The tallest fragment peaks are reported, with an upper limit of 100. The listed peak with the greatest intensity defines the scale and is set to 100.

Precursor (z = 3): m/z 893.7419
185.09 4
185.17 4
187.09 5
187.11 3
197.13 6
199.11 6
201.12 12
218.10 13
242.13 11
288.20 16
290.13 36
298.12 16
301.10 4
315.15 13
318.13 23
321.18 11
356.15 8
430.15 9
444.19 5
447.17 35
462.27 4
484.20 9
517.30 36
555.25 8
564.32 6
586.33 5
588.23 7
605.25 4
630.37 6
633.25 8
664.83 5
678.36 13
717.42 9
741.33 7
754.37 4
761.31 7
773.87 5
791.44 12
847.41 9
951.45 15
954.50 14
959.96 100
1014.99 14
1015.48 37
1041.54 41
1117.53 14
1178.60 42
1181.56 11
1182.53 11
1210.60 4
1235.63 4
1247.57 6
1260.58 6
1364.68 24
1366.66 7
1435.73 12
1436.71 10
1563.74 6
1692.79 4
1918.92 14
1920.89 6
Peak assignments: y2 288.20, y4 564.32, y5 678.36, y6 791.44, y7 954.50, y8 1041.54, y9 1178.60, y10 1364.68, y11 1435.73, y13 1692.79, y15 1918.92, y15 2+ 959.96, y18 2+ 1181.56, b2 318.13, b3 447.17, b4 633.25, b5 761.31, y12-NH3 2+ 773.87, y15-NH3 2+ 951.45, y16-H2O 2+ 1014.99, y16-NH3 2+ 1015.48, a2 290.13, a4 605.25, int(WQ) 315.15, int(PEE) 356.15, int(EWQ) 444.19, int(QPEE) 484.20, int(PEEQAW) 741.33
Leading candidate: WMEWQPEEQAWHSYINFELR [near certain]
Modifications: none
Theoretical neutral mass: 2678.2012 Da
Matched intensity: 66%
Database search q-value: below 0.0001
Protein: Crooked neck-like protein 1 (Crnkl1, P63154)
Location: 175-194
Species: Mus musculus
Observed mass: 2678.204 Da

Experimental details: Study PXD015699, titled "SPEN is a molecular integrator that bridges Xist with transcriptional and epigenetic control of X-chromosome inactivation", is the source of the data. Sample organism: Mus musculus. Recorded for this sample: material: nuclear extract; extract: GFP-trap immunoprecipitate. The peptides come from proteins digested with trypsin. The measurements used Q Exactive HF-X as the mass spectrometer and HCD for fragmentation.